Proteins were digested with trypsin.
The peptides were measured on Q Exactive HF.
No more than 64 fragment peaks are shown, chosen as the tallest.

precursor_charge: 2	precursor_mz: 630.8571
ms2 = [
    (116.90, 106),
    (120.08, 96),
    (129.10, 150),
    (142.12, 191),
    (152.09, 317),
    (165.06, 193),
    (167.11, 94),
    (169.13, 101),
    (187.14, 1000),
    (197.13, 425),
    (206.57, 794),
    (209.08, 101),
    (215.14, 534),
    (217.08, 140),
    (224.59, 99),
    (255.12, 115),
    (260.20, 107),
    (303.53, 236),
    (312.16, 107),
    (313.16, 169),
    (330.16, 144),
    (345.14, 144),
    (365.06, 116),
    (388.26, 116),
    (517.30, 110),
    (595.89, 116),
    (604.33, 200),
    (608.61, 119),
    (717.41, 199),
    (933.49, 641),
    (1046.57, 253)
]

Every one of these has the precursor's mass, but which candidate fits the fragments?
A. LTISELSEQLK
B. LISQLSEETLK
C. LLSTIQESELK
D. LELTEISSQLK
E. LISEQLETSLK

A
Matched b and y ions by option: 8 for A, 1 for B, 1 for C, 2 for D and 1 for E.

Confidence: 99%
Ions assigned: y1-H2O at 129.10, a2 at 187.14, b2-H2O at 197.13, b2 at 215.14, internal-SE at 217.08, y2 at 260.20, internal-ISE-H2O at 312.16, internal-ISE at 330.16, internal-SEQ at 345.14, y3 at 388.26, y4 at 517.30, y5 at 604.33, y6 at 717.41, y8 at 933.49, y9 at 1046.57